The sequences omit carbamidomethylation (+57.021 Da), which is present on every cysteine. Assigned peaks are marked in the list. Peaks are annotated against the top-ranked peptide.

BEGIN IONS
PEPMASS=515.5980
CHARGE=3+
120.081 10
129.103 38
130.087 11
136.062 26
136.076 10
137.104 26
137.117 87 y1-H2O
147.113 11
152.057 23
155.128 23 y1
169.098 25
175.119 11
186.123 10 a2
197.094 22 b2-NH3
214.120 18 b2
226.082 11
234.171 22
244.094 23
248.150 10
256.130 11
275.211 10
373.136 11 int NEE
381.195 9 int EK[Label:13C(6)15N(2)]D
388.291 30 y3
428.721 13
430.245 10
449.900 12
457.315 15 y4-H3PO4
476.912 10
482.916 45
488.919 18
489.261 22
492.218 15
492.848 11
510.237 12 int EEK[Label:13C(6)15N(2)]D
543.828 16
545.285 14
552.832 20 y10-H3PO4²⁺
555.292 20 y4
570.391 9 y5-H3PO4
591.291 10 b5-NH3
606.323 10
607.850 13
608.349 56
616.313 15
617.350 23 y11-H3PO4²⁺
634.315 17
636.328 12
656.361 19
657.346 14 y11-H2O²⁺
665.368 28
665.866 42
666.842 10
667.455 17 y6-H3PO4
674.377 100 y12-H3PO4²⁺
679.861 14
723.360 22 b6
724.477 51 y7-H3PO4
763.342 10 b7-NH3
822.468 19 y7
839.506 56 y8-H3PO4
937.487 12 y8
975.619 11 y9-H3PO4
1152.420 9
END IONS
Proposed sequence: VNEEK[Label:13C(6)15N(2)]DGPIS[Phospho]PK[Label:13C(6)15N(2)]K[Label:13C(6)15N(2)]
Confidence in the match: 99%
Formula: C44[13C]18H106N11[15N]6O25P
Precursor mass error: +0.8 ppm
Organism: Homo sapiens
Order not fixed by the main ion series: V1-N2, E3-K5, G7-I9, P11-K12

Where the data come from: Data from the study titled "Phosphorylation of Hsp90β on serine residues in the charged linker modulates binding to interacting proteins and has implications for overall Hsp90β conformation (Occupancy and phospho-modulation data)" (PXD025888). The sample was taken from Homo sapiens. Acquisition instrument: Orbitrap Fusion.